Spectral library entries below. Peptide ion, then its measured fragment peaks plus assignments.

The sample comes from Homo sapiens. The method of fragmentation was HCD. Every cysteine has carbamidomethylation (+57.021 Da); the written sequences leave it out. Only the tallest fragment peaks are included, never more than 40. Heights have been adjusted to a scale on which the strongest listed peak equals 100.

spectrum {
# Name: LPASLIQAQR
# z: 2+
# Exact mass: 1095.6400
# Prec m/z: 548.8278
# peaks
> 84.08 14
> 86.10 100 [imm L/I]
> 101.07 8 [imm Q]
> 110.07 16
> 120.08 11
> 129.10 23
> 136.08 16
> 141.10 23 [PA-CO internal]
> 169.10 28 [PA internal]
> 175.12 24 [y1]
> 177.10 11
> 183.15 29 [a2]
> 185.16 9
> 199.18 11
> 211.14 22 [b2]
> 228.14 5
> 238.12 8 [PAS-H2O internal]
> 239.11 10
> 249.16 5
> 254.19 8 [a3]
> 256.13 16 [PAS internal]
> 282.18 11 [b3]
> 288.20 9
> 351.20 12 [b4-H2O]
> 369.21 17 [b4]
> 374.21 9 [y3]
> 482.30 5 [b5]
> 483.28 14 [y9-H2O++]
> 483.77 9 [y9-NH3++]
> 492.29 65 [y9++]
> 502.27 27 [y4]
> 538.77 19
> 615.36 43 [y5]
> 659.34 5
> 728.45 17 [y6]
> 729.44 9
> 810.44 5
> 815.47 62 [y7]
> 886.51 64 [y8]
> 983.56 16 [y9]
}
Probability: 0.99

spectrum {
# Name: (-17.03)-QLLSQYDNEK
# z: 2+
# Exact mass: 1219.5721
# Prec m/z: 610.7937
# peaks
> 129.10 20 [y1-H2O]
> 130.09 10 [y1-NH3]
> 136.08 13 [imm Y]
> 147.11 23 [y1]
> 173.13 15 [LS-CO internal]
> 181.06 7
> 183.11 9 [LS-H2O internal]
> 197.13 27 [a2]
> 198.09 9 [SQ-H2O internal]
> 201.12 12 [LS internal]
> 216.10 38 [SQ internal]
> 221.08 13
> 225.12 14 [b2]
> 244.09 10 [NE internal]
> 258.14 21 [y2-H2O]
> 276.16 17 [y2]
> 281.05 10
> 285.01 9
> 338.21 25 [b3]
> 355.07 59
> 373.17 15 [y3-NH3]
> 389.67 15 [y6-H2O++]
> 390.20 45 [y3]
> 393.14 9 [YDN internal]
> 407.23 9 [b4-H2O]
> 410.16 10
> 425.24 14 [b4]
> 488.20 12 [y4-NH3]
> 494.19 9 [SQYD internal]
> 505.23 43 [y4]
> 522.18 9 [YDNE internal]
> 650.28 7 [y5-H2O]
> 668.29 100 [y5]
> 778.34 9 [y6-H2O]
> 779.32 42 [y6-NH3]
> 796.35 26 [y6]
> 830.33 9
> 865.37 9 [y7-H2O]
> 866.35 10 [y7-NH3]
> 883.38 67 [y7]
}
Probability: 0.99

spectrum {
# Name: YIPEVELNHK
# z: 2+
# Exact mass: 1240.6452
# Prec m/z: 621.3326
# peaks
> 110.07 20 [imm H]
> 120.08 11
> 129.10 13 [y1-H2O]
> 130.09 9 [y1-NH3]
> 136.08 91 [imm Y]
> 147.11 16 [y1]
> 175.12 15
> 199.11 40 [PE-CO internal]
> 201.12 7
> 227.10 58 [PE internal]
> 244.17 8
> 249.16 100 [a2]
> 252.11 7 [NH internal]
> 266.16 10 [y2-H2O]
> 277.16 13 [b2]
> 284.17 22 [y2]
> 326.17 14 [PEV internal]
> 374.17 6
> 375.18 7
> 398.22 17 [y3]
> 455.22 13 [PEVE internal]
> 474.74 8 [y8-NH3++]
> 483.26 53 [y8++]
> 511.30 13 [y4]
> 579.29 23
> 640.34 19 [y5]
> 662.33 15
> 682.34 8 [PEVELN internal]
> 722.39 8 [y6-NH3]
> 739.41 52 [y6]
> 791.41 8
> 819.40 10
> 835.41 7
> 837.42 12
> 850.45 11 [y7-H2O]
> 851.43 7 [y7-NH3]
> 868.46 34 [y7]
> 948.48 11 [y8-NH3]
> 964.46 9
> 965.51 56 [y8]
}
Probability: 0.99

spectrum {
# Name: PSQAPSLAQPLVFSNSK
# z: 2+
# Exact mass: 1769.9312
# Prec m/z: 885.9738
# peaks
> 129.10 8 [y1-H2O]
> 147.11 9 [y1]
> 175.12 8
> 295.14 25 [b3-H2O]
> 313.15 45 [b3]
> 335.17 13
> 339.17 10
> 356.19 10 [a4]
> 357.25 9
> 384.19 43 [b4]
> 410.24 10
> 435.22 13 [y4]
> 438.23 24
> 497.27 11 [PSLAQ internal]
> 551.32 13
> 582.29 25 [y5]
> 681.36 15 [b7]
> 694.38 11 [y13++]
> 716.88 14
> 765.49 26
> 827.44 26
> 827.94 44
> 832.96 8
> 842.53 8
> 880.44 10
> 891.49 56 [y8]
> 953.56 12
> 1002.52 10 [y9-NH3]
> 1019.55 10 [y9]
> 1090.59 25 [b11]
> 1159.59 8
> 1184.63 12
> 1222.61 10
> 1223.63 9
> 1370.74 10 [y13-NH3]
> 1384.70 10
> 1385.68 9
> 1387.75 100 [y13]
> 1458.79 17 [y14]
> 1459.81 9
}
Probability: 0.99